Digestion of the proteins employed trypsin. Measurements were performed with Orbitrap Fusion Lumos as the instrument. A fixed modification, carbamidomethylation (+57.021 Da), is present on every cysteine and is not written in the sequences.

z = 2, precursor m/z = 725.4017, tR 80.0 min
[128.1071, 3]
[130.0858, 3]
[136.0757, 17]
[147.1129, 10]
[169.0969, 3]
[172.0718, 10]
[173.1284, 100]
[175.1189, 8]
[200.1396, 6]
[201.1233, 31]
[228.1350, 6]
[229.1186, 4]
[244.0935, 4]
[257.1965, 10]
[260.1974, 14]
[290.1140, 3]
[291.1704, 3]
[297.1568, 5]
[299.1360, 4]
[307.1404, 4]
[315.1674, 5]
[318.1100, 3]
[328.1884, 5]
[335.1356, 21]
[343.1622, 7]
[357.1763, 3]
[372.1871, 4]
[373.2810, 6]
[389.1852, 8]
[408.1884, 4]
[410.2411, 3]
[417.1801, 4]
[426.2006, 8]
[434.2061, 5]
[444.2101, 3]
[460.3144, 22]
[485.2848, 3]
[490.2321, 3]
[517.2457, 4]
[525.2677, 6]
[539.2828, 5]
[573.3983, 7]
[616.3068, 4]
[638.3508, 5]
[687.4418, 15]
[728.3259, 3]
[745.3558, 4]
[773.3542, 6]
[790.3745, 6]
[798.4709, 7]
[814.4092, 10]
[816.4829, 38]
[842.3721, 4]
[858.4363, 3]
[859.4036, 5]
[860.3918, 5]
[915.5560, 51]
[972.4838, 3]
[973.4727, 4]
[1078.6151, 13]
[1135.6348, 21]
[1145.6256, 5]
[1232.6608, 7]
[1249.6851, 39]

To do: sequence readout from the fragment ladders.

Precursor: m/z 725.4017; charge: 2+; neutral mass: 1448.789 Da.

Series: y; read from: C-terminus; start: water plus a proton (19.018):
y1 147.1129: +128.0951 = K
y2 260.1974: +113.0845 = L/I
y3 373.2810: +113.0836 = L/I
y4 460.3144: +87.0334 = S
y5 573.3983: +113.0839 = L/I
y6 687.4418: +114.0435 = N
y7 816.4829: +129.0411 = E
y8 915.5560: +99.0731 = V
y9 1078.6151: +163.0591 = Y
y10 1135.6348: +57.0197 = G
y11 1249.6851: +114.0503 = N
MH+ - last y ion: 200.11 = maybe L/I + S, or T + V; order not shown

b ions: N-terminus first, starting mass one proton (1.007):
b2 201.1233: +200.1160 = maybe L/I + S, or T + V; order not shown
b3 315.1674: +114.0441 = N
b4 372.1871: +57.0197 = G

From these steps alone: [200.1160 Da]NGYVENLSLLK. L is written for L/I.

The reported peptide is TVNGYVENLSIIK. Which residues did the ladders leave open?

200.1160 Da is TV, whose residues add up to 200.116.
Peptide mass: 1448.787 Da (calculated).

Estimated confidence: almost certain, 99%
Interpreted peaks: 173.1284 (a2) | 915.5560 (y8) | 1249.6851 (y11) | 816.4829 (y7) | 201.1233 (b2) | 460.3144 (y4) | 1135.6348 (y10) | 335.1356 (internal-NGY) | 136.0757 (imm Y) | 687.4418 (y6) | 260.1974 (y2) | 1078.6151 (y9) | 172.0718 (internal-NG) | 147.1129 (y1) | 573.3983 (y5) | 1232.6608 (y11-NH3) | 343.1622 (internal-VEN) | 798.4709 (y7-H2O) | 228.1350 (internal-NL) | 373.2810 (y3) | 200.1396 (internal-NL-CO) | 434.2061 (internal-VNGY) | 315.1674 (b3) | 859.4036 (b8-H2O) | 297.1568 (b3-H2O) | 229.1186 (internal-VE) | 745.3558 (b7-H2O) | 616.3068 (b6-H2O) | 244.0935 (internal-EN) | 517.2457 (b5-H2O) | 372.1871 (b4) | 973.4727 (b9-NH3) | 357.1763 (internal-ENL) | 444.2101 (internal-ENLS) | 972.4838 (b9-H2O) | 130.0858 (y1-NH3)